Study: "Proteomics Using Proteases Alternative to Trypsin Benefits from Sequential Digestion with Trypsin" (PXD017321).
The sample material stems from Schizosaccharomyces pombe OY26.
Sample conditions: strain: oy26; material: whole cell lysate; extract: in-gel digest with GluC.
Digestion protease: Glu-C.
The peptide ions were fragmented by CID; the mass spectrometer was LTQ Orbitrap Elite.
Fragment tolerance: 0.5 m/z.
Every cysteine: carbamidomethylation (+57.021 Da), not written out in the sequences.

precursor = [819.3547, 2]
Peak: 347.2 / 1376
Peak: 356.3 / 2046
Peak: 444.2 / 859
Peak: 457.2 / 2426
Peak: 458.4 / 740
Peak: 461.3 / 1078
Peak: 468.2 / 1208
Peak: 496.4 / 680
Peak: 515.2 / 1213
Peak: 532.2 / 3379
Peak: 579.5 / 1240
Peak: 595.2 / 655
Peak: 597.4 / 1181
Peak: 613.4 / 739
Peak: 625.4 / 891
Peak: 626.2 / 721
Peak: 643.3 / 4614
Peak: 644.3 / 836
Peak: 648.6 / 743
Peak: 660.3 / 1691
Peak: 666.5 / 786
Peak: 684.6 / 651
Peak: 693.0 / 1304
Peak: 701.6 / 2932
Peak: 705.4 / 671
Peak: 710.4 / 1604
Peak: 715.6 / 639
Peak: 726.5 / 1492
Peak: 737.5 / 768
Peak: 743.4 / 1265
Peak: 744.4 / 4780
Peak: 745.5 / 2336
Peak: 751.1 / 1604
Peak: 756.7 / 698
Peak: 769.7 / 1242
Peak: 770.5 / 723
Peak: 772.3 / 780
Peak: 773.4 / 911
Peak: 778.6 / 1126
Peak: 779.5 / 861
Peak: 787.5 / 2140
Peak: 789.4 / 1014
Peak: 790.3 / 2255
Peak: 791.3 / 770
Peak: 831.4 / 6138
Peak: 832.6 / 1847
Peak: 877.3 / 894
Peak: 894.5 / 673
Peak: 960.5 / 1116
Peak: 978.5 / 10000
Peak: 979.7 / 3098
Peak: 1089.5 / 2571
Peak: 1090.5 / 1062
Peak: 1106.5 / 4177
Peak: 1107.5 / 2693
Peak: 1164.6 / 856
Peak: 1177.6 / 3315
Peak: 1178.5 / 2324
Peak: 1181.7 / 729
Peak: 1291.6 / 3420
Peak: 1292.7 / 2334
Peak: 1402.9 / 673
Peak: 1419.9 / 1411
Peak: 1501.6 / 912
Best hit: M[Oxidation]AQNAQFSTWTHAE (0.99)
Formula: C70H100N20O24S; Monoisotopic mass: 1636.6940 Da; Precursor error: +0.5 ppm; Share of listed intensity explained: 71%; Backbone bonds with an ion: 9 of 13; Source protein: NADP-specific glutamate dehydrogenase (gdh1, P78804); Position in protein: 381-394; Observed mass: 1636.695 Da
Annotated peaks: 356.3 y3, 457.2 y4, 643.3 y5, 744.4 y6, 831.4 y7, 978.5 y8, 1106.5 y9, 1177.6 y10, 1291.6 y11, 347.2 b3, 461.3 b4, 532.2 b5, 660.3 b6, 894.5 b8, 1181.7 b10, 625.4 y5-H2O, 960.5 y8-H2O, 1089.5 y9-NH3, 444.2 b4-NH3, 515.2 b5-NH3, 789.4 b7-H2O, 790.3 b7-NH3, 877.3 b8-NH3, 1164.6 b10-NH3, 710.4 y12++ or b12++, 458.4 y4 isotope, 644.3 y5 isotope, 745.5 y6 isotope, 791.3 b7-NH3 isotope, 979.7 y8 isotope, 1090.5 y9-NH3 isotope, 1107.5 y9 isotope, 1178.5 y10 isotope, 1292.7 y11 isotope